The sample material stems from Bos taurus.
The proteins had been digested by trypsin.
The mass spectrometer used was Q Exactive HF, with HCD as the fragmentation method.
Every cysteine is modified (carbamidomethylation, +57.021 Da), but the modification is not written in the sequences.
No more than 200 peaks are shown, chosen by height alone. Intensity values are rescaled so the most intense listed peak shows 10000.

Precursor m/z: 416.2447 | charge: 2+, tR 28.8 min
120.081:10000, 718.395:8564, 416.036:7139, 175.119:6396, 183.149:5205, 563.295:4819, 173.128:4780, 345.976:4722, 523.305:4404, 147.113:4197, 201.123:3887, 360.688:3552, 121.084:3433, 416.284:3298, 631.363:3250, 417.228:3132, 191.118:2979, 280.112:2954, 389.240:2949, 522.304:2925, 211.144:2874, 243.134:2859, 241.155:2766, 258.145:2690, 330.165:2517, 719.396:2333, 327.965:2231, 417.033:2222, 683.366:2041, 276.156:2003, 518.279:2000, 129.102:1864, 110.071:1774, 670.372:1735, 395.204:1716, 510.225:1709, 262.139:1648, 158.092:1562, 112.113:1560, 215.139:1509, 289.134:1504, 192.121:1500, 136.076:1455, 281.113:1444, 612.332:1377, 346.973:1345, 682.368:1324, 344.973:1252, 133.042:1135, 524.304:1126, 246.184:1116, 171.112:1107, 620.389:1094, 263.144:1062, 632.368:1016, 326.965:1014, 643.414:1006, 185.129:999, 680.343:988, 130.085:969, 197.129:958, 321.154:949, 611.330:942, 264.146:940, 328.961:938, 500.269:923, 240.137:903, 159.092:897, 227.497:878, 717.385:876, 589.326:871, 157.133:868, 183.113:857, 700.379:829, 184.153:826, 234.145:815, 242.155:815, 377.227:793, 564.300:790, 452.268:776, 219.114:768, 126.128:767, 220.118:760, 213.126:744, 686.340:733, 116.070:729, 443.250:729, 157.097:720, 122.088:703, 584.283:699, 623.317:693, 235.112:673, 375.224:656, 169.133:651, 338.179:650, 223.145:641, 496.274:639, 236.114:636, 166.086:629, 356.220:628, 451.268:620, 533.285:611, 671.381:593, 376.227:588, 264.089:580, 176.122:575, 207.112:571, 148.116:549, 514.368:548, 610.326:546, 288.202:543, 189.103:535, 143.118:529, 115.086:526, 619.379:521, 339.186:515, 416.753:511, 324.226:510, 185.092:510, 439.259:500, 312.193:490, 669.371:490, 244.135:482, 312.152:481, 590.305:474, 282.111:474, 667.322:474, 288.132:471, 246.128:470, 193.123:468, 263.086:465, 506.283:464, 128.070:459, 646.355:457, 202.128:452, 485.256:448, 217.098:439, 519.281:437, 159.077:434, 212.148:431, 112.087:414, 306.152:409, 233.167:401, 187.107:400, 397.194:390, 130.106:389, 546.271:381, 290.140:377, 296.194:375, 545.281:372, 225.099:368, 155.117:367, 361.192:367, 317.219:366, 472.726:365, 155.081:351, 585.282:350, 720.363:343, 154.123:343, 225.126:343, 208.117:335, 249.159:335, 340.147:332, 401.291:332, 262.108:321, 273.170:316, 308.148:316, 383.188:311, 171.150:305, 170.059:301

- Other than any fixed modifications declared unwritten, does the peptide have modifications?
  No.

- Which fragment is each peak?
  147.113 y1, 276.156 y2, 389.240 y3, 518.279 y4, 631.363 y5, 718.395 y6, 201.123 b2, 443.250 b4, 129.102 y1-H2O, 130.085 y1-NH3, 258.145 y2-H2O, 500.269 y4-H2O, 700.379 y6-H2O, 183.113 b2-H2O, 296.194 b3-H2O, 173.128 a2, 330.165 internal-SLE, 356.220 internal-LEI, 130.106 y1-H2O 13C, 148.116 y1 13C, 202.128 b2 13C, 519.281 y4 13C, 632.368 y5 13C, 719.396 y6 13C

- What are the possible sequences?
  LSLEIEK
Estimated probability: 98%

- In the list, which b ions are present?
  b2 and b4.